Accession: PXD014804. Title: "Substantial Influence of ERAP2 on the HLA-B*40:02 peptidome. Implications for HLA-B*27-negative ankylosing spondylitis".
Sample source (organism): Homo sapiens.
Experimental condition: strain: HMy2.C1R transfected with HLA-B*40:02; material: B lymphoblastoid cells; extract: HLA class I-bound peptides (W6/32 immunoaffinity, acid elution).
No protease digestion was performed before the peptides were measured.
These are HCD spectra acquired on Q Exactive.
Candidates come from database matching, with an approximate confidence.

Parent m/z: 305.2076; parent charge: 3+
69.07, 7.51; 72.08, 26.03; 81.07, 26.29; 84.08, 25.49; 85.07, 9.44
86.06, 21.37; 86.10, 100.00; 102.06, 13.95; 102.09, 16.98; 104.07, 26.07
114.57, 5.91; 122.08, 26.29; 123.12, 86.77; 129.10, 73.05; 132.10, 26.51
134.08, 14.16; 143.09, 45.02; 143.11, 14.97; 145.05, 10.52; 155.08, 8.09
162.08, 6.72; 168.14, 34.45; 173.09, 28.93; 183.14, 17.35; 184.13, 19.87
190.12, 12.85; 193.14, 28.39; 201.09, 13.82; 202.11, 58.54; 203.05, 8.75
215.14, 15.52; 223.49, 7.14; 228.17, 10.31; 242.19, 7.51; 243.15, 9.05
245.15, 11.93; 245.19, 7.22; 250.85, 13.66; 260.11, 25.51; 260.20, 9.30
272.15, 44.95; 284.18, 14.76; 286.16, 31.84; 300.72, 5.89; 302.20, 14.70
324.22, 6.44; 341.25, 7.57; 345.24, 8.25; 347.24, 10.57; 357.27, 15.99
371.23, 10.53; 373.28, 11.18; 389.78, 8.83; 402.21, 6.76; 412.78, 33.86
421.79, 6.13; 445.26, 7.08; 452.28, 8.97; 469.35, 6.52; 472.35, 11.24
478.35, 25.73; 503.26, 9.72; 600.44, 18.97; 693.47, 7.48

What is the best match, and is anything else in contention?
1. AEIKVKLI (99%)

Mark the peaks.
immonium V (72.08), immonium K-NH3 (84.08), immonium L/I (86.10), immonium E (102.06), y1 (132.10), a2 (173.09), b2 (201.09), y2 (245.19), y5++ (300.72), y6++ (357.27), int EIK (371.23), y3 (373.28), y7-H2O++ (412.78), y7++ (421.79), int IKVK (469.35), y4 (472.35), y5 (600.44)

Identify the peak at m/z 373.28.
The ion at m/z 373.28 is y3, corresponding to the last 3 residues (KLI), charge 1+.

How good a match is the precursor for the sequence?
m/z calculated: 305.2075. Resulting error: +0.2 ppm.

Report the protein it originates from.
Condensin complex subunit 3 (NCAPG, Q9BPX3), residues 493 to 500.

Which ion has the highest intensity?
m/z 86.10 = immonium L/I; the immonium ion of leucine or isoleucine.